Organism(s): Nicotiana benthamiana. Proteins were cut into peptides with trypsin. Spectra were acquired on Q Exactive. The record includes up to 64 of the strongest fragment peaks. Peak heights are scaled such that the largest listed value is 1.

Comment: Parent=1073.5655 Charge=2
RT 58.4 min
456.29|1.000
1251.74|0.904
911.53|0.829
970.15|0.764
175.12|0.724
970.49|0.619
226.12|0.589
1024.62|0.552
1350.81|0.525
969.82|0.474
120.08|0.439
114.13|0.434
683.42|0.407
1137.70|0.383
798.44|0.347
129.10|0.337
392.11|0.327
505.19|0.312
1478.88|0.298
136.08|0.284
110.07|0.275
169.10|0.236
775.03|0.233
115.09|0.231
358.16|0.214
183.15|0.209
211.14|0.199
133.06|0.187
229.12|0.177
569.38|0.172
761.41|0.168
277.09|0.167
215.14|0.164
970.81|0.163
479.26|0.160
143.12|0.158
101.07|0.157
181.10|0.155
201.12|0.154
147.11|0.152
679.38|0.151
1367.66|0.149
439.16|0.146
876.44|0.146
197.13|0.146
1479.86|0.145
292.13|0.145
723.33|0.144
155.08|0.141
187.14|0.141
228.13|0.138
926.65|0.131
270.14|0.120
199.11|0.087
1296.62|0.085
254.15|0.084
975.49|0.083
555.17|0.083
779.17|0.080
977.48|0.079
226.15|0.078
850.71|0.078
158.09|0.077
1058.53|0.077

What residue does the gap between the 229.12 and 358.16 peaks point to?
A gap of 129.04 fits glutamate (E), residue mass 129.04.

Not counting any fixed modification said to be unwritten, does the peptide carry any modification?
Yes. Modification(s): oxidation on M4.

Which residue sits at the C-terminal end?
Arginine, i.e. R.

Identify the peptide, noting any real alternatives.
1. IDEM[+15.9949]YQVNLILDNLPAIR (confidence 99%)

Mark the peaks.
101.07 -> Imm-Q, 136.08 -> Imm-Y, 158.09 -> y1-NH3+, 169.10 -> internal-PA, 175.12 -> y1+, 183.15 -> internal-LP-CO, 201.12 -> a2+, 211.14 -> internal-LP, 228.13 -> internal-QV, 229.12 -> b2+, 277.09 -> internal-EM[+15.9949], 292.13 -> internal-YQ, 358.16 -> b3+, 392.11 -> internal-DEM[+15.9949], 439.16 -> internal-M[+15.9949]YQ, 456.29 -> y4+, 505.19 -> b4+, 555.17 -> internal-DEM[+15.9949]Y, 569.38 -> y5+, 683.42 -> y6+, 798.44 -> y7+, 911.53 -> y8+, 1024.62 -> y9+, 1137.70 -> y10+, 1251.74 -> y11+, 1350.81 -> y12+

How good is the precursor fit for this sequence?
Theoretical m/z = 1073.5643, thus error = +1.1 ppm.

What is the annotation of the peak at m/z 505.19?
At m/z 505.19 the ion is b4+, which denotes the first 4 residues (IDEM), charge 1+.

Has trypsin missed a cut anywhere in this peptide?
Zero.